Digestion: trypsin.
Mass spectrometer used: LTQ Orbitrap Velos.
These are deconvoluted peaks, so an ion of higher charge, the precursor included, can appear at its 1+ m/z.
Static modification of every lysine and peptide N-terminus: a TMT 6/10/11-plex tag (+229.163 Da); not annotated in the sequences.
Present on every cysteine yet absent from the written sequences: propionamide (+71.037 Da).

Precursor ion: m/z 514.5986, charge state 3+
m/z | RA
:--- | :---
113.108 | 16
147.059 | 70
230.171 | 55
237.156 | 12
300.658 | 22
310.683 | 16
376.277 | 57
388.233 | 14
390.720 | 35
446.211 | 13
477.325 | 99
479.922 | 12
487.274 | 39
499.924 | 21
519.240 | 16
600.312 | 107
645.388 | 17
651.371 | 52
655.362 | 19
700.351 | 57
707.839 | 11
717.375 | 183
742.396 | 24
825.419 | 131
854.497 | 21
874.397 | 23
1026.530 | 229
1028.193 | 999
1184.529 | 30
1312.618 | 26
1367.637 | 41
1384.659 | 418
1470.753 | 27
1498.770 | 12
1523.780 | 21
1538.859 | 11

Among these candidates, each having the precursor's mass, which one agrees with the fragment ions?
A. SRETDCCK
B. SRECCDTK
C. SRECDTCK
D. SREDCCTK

Selected: D, SREDCCTK. Ion matches (b and y): 2 for A, 3 for B, 4 for C and 7 for D.

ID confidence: 99%
Marked peaks:
* 376.277 = y1
* 477.325 = y2
* 651.371 = y3
* 825.419 = y4
* 237.156 = b2++
* 717.375 = b4
* 446.211 = b5++
* 700.351 = b4-NH3
* 874.397 = b5-NH3
* 230.171 = tag ion